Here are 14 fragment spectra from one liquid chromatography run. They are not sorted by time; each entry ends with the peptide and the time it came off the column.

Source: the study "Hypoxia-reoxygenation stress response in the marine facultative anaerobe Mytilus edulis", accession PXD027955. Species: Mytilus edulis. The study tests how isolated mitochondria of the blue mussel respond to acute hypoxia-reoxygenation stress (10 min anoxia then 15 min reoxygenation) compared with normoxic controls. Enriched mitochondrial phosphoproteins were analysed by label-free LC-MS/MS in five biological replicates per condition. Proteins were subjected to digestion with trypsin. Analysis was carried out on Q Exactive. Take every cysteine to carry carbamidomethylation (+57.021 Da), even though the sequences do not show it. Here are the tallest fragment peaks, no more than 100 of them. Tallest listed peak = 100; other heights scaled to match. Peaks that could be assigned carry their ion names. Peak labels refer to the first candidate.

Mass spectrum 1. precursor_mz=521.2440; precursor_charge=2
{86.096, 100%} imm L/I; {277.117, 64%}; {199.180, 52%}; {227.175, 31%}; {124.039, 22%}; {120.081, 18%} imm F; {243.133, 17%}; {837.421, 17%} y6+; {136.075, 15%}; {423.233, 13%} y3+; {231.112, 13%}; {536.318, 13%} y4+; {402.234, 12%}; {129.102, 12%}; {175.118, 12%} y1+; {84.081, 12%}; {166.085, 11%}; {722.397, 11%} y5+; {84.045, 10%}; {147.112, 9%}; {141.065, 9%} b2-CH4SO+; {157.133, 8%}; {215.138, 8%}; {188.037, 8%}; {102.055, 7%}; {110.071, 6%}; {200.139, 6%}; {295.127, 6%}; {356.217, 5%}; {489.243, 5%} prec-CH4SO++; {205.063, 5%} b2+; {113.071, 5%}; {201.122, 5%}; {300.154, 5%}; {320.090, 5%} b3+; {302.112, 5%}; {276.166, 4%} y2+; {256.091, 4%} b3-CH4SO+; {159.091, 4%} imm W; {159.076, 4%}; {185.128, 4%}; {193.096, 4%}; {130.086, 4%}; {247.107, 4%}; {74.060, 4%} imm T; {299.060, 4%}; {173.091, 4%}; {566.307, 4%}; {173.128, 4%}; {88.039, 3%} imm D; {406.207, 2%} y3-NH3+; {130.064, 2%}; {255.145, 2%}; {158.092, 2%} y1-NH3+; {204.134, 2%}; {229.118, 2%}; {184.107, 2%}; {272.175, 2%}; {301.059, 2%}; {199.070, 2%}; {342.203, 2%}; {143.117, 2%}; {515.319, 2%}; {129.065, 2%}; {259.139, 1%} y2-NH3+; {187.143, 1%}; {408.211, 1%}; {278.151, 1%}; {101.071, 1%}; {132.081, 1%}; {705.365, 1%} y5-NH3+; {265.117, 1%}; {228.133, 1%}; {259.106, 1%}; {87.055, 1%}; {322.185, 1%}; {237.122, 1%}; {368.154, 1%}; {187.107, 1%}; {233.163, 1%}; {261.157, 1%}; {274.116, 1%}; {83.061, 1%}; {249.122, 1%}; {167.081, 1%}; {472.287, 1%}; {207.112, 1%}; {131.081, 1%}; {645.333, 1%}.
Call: GM(+15.99)DWIFTR (prob. 0.99)
Elution time: 90.1 minutes

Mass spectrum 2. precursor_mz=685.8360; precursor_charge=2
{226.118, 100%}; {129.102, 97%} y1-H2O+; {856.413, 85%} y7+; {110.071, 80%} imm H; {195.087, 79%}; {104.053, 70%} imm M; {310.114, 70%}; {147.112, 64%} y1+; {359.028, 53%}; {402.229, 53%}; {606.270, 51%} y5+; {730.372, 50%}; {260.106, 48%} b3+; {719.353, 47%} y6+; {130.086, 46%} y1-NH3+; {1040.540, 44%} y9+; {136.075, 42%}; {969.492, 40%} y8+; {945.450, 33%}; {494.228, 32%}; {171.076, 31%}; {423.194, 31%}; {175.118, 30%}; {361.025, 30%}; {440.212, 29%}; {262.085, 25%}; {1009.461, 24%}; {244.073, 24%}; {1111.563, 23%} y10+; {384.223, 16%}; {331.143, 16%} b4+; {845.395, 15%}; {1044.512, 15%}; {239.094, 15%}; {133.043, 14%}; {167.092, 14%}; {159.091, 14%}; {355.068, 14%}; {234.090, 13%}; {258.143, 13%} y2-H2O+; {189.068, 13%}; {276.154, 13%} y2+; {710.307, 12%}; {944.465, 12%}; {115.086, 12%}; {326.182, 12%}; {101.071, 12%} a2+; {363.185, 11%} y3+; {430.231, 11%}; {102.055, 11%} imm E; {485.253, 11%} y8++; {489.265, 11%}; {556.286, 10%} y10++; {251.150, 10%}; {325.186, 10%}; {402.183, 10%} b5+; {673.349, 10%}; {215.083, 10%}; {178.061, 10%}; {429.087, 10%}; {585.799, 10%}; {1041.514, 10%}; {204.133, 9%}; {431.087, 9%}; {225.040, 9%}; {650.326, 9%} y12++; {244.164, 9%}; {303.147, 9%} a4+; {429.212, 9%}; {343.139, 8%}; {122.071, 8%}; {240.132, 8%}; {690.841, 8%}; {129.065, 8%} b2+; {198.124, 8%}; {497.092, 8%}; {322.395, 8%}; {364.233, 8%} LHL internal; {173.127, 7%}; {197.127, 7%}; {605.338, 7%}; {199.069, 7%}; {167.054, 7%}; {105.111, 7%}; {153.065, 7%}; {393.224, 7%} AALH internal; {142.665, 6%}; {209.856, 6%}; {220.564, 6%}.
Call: AGMAALHLNESEK (prob. 0.90)
Elution time: 49.5 minutes

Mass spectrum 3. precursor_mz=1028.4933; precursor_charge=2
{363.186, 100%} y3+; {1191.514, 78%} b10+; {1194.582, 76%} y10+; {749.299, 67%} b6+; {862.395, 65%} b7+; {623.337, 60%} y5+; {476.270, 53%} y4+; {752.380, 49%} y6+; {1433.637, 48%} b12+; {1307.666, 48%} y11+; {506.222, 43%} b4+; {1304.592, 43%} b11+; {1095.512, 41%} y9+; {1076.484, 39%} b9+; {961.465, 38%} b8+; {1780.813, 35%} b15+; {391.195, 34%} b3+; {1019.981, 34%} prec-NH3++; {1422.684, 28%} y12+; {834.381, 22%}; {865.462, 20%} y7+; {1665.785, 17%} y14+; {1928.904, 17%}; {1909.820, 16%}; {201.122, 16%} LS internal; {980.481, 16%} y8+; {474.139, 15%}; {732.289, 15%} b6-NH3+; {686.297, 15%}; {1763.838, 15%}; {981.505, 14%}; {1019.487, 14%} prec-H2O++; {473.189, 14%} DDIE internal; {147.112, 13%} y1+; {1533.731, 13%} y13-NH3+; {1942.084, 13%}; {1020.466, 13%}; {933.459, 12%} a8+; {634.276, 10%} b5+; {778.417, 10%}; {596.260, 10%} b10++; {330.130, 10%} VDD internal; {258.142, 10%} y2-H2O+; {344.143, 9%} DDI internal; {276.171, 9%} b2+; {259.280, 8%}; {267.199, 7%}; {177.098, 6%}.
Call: KFDDQDIVDDIEFLSEK (prob. 0.99)
Elution time: 139.8 minutes

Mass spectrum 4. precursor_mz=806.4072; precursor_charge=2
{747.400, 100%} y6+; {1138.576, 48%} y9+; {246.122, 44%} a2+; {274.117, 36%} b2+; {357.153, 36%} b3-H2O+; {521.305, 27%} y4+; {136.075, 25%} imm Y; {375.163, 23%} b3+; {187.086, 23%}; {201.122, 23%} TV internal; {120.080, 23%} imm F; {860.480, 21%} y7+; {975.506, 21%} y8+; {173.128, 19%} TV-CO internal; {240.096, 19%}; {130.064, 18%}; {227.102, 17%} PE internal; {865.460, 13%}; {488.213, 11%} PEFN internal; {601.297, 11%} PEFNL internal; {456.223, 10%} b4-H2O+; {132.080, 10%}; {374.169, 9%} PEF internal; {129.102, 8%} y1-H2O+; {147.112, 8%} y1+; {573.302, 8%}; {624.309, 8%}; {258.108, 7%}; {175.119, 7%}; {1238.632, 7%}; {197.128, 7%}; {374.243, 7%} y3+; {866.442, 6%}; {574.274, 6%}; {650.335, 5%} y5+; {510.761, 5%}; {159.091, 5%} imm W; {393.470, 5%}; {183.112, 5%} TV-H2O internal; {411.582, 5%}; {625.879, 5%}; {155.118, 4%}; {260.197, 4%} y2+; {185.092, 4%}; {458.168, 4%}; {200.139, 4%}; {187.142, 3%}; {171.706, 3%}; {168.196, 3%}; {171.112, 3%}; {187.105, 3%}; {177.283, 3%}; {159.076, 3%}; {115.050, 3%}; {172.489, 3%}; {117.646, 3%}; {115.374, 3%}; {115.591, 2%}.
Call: SWTVYDIPEFNLK (prob. 0.99)
Elution time: 132.2 minutes

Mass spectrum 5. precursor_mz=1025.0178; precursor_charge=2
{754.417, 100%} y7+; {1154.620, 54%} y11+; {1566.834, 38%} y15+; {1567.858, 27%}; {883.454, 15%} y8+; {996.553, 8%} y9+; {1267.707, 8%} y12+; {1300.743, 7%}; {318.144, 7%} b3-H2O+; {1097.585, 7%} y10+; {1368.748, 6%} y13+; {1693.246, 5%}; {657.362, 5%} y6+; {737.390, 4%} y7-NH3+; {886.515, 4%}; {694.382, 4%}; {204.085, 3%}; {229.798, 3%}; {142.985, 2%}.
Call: FTSM(+15.99)PTTIGTLEPPLGNTR (prob. 0.99)
Elution time: 90.4 minutes

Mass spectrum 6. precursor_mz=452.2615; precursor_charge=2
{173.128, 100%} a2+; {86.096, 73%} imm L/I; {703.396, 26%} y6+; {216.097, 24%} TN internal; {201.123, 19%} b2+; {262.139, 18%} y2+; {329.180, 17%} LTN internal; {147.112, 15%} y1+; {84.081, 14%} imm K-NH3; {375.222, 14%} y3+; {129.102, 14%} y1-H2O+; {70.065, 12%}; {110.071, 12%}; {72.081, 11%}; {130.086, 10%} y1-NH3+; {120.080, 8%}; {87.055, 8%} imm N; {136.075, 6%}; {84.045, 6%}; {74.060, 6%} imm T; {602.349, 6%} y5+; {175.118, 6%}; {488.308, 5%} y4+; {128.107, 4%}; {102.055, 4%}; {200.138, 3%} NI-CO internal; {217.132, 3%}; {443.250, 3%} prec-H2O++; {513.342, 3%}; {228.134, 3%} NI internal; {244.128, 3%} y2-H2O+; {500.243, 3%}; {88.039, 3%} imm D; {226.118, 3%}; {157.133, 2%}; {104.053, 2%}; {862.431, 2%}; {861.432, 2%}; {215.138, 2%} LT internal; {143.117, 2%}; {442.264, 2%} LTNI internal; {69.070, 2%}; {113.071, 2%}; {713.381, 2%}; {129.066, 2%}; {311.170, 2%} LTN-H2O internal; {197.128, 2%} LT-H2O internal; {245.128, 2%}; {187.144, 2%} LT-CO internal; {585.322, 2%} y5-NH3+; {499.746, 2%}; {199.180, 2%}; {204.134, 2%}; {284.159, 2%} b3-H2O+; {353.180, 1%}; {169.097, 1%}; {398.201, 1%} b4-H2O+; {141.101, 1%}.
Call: SLTNIIDK (prob. 0.99)
Elution time: 61.4 minutes

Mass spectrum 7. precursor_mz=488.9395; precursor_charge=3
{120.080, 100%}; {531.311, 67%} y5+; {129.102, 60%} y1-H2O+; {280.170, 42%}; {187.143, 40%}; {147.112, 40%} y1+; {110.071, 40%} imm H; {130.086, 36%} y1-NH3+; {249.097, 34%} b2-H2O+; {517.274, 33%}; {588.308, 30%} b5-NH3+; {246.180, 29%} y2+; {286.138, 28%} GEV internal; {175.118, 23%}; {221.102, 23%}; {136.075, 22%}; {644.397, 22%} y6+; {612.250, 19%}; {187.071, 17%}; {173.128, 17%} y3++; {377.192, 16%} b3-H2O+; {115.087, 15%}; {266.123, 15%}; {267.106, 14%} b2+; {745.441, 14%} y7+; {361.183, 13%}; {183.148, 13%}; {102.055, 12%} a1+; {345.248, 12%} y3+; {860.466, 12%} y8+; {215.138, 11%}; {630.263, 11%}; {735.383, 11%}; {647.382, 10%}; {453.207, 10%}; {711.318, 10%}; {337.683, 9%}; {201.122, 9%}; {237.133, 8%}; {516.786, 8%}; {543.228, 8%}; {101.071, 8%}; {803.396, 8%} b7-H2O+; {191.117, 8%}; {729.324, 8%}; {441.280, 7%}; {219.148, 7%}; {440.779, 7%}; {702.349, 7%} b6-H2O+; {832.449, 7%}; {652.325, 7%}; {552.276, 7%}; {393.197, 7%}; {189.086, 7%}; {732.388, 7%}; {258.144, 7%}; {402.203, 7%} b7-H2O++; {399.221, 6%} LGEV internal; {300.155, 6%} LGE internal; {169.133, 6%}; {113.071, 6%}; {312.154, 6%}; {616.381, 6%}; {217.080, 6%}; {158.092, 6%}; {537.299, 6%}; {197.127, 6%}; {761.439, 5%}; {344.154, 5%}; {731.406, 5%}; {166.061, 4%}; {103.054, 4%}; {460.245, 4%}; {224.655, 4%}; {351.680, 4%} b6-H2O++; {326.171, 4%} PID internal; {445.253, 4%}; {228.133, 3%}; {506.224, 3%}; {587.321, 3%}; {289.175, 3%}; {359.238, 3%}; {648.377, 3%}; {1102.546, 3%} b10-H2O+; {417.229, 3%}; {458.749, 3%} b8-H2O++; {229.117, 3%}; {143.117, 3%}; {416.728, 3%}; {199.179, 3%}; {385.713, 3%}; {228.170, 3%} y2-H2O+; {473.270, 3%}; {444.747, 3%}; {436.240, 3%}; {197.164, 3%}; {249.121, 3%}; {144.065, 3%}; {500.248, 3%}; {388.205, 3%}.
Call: EHKPIDTLGEVVK (prob. 0.99)
Elution time: 61.2 minutes

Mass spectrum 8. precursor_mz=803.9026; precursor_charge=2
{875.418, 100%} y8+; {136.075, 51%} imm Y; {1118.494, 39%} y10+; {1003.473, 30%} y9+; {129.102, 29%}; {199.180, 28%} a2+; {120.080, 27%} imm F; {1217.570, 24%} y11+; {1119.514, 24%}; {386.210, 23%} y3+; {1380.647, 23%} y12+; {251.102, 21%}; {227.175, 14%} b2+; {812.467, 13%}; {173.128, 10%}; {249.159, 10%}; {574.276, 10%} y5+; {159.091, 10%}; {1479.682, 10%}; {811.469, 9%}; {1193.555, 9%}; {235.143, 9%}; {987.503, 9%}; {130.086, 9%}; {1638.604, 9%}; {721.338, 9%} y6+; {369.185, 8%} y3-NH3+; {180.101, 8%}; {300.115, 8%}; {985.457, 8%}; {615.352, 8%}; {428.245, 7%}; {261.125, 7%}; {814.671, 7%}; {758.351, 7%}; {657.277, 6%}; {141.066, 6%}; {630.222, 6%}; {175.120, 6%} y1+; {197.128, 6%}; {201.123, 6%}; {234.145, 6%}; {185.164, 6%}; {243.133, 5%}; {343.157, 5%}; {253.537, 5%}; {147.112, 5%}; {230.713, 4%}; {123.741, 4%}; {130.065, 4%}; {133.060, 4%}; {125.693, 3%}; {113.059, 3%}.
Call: ILYVDQPGFGMPNR (prob. 0.99)
Elution time: 98.1 minutes

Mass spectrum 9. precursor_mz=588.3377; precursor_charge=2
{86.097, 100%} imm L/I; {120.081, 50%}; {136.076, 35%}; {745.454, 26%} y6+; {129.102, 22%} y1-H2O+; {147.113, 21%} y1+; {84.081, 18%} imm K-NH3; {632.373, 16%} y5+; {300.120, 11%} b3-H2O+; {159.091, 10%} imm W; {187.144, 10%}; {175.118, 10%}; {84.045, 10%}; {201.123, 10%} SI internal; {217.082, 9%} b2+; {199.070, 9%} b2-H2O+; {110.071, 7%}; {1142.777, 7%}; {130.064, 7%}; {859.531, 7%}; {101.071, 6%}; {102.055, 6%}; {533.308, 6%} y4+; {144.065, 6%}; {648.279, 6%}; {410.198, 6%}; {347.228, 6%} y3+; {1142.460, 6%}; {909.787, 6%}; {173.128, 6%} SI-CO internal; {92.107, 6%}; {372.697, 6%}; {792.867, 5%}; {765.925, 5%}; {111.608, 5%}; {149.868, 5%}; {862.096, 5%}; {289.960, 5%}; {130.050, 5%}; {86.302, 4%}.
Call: DTTLIVWSIK (prob. 0.99)
Elution time: 118.2 minutes

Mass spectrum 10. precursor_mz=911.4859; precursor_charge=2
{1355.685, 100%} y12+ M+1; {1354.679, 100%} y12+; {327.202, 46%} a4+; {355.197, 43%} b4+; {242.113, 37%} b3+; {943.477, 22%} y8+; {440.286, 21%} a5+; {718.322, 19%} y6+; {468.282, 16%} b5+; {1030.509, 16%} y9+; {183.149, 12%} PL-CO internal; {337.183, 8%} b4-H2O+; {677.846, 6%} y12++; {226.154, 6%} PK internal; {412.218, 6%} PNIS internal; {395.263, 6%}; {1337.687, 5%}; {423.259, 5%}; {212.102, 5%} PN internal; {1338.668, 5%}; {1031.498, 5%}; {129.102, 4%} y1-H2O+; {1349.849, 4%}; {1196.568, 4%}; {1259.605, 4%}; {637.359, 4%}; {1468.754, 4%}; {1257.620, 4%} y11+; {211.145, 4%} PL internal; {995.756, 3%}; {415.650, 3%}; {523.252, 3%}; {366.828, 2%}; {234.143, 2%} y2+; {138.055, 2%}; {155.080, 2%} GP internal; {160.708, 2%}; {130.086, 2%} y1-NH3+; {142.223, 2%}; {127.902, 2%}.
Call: SGPLIPNISPKPEEESK (prob. 0.99)
Elution time: 69.6 minutes

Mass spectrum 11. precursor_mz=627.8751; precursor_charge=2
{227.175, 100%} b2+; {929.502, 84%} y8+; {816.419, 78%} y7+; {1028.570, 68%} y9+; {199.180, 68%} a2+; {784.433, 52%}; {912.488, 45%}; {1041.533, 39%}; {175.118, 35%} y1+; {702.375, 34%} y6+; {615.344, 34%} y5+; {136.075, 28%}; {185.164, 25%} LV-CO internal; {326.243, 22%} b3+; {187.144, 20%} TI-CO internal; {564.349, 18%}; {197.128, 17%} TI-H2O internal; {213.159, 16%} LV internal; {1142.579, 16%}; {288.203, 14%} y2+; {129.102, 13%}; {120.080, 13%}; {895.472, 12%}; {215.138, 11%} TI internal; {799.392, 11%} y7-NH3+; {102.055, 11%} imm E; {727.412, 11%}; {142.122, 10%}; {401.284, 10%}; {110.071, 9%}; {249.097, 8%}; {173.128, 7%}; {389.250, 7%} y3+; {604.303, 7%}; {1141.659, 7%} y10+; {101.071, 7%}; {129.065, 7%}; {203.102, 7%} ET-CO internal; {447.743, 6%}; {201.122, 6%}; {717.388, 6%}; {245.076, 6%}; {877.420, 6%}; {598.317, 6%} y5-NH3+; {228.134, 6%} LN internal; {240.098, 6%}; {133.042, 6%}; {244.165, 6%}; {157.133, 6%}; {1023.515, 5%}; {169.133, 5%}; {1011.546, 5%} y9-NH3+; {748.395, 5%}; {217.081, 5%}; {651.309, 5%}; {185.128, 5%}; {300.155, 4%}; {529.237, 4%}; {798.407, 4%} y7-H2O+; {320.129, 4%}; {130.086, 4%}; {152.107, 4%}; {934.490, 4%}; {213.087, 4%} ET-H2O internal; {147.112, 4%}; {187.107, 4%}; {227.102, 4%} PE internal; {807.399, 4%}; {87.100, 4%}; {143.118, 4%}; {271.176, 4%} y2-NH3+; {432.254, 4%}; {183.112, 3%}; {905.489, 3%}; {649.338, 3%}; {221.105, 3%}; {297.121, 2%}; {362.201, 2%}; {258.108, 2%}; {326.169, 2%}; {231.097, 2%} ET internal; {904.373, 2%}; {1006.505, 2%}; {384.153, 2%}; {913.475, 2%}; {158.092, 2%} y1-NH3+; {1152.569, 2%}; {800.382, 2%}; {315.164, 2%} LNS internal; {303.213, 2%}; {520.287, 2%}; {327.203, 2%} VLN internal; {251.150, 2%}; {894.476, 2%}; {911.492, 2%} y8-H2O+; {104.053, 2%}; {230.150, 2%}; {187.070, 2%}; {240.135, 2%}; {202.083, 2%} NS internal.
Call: ILVLNSPETIR (prob. 0.99)
Elution time: 78.0 minutes

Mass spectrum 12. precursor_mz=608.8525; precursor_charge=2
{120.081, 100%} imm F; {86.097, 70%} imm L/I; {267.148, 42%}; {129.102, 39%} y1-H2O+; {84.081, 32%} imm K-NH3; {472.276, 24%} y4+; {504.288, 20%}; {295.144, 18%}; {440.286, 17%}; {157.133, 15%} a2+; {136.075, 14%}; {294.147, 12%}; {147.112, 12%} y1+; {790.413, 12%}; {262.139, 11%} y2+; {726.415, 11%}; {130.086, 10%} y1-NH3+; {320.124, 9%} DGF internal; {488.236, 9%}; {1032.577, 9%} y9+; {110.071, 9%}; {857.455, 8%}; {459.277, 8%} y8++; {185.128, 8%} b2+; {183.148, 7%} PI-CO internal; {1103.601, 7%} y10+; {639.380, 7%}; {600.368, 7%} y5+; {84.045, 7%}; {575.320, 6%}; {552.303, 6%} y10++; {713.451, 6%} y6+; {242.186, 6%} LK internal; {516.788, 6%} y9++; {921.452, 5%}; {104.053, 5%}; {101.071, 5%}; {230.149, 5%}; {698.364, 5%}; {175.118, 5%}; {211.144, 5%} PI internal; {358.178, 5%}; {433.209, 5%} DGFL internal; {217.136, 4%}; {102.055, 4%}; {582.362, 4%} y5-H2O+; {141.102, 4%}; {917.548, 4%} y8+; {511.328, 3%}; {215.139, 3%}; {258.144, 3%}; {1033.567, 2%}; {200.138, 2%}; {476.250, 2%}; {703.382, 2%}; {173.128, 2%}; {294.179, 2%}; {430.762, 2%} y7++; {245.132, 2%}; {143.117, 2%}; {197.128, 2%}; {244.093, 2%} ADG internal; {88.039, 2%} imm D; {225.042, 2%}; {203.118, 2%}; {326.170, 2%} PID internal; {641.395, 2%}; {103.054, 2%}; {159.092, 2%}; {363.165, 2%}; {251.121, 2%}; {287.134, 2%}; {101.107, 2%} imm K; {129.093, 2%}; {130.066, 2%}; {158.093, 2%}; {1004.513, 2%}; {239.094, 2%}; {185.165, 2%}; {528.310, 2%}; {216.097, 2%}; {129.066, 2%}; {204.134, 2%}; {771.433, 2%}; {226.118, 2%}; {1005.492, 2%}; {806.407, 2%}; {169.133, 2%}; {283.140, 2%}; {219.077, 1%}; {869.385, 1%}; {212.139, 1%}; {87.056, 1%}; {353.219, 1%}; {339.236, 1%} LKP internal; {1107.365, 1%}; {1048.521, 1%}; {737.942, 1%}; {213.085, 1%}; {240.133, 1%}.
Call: IADGFLKPIDK (prob. 0.99)
Elution time: 74.2 minutes

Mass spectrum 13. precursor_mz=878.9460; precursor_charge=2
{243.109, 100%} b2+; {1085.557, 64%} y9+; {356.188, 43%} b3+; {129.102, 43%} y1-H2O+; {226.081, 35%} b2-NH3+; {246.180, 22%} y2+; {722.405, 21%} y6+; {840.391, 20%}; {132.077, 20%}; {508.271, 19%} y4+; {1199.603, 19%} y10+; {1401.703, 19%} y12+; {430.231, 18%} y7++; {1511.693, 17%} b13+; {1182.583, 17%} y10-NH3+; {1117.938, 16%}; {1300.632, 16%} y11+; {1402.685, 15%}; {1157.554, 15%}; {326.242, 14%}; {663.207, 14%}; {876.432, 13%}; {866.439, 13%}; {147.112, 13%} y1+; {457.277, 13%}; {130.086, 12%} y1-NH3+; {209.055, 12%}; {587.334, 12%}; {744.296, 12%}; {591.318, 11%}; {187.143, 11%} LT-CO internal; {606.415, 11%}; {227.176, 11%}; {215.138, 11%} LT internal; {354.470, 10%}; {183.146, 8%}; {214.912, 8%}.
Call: NQLTTNPEHTIFDVK (prob. 0.99)
Elution time: 76.4 minutes

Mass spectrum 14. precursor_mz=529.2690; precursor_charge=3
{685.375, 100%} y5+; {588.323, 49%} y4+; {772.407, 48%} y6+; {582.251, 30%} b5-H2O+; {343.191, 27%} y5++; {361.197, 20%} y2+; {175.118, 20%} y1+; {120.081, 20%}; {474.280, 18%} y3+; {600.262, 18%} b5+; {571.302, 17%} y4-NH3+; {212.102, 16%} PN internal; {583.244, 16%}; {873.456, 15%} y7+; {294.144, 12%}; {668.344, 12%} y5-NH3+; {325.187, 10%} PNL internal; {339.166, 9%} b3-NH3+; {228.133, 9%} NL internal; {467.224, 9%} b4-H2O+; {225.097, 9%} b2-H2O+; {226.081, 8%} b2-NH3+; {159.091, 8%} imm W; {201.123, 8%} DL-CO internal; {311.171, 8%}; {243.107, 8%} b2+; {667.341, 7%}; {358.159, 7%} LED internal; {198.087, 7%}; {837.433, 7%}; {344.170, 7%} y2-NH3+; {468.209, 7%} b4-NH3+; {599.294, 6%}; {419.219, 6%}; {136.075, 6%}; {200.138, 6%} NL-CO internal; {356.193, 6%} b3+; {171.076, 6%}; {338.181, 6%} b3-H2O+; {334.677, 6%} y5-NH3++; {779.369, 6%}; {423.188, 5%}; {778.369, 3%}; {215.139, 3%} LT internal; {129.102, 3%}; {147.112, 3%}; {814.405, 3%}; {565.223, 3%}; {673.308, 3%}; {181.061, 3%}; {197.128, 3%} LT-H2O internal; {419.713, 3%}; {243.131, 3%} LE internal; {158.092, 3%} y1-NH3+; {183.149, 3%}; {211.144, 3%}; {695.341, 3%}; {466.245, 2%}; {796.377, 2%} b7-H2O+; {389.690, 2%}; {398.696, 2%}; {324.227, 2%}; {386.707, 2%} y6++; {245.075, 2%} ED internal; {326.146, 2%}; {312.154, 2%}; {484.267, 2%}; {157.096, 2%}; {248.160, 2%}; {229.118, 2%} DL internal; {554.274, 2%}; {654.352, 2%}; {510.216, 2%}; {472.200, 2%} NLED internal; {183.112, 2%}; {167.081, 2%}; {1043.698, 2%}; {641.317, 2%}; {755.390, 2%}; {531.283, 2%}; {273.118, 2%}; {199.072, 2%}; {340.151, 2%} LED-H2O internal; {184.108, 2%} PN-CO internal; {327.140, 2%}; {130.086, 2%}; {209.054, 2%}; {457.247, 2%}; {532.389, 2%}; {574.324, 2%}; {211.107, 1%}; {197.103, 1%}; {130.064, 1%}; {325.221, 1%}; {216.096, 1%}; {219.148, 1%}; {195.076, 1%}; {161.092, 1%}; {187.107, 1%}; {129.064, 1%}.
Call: QNLEDLTSPNLWR (prob. 0.99)
Elution time: 110.2 minutes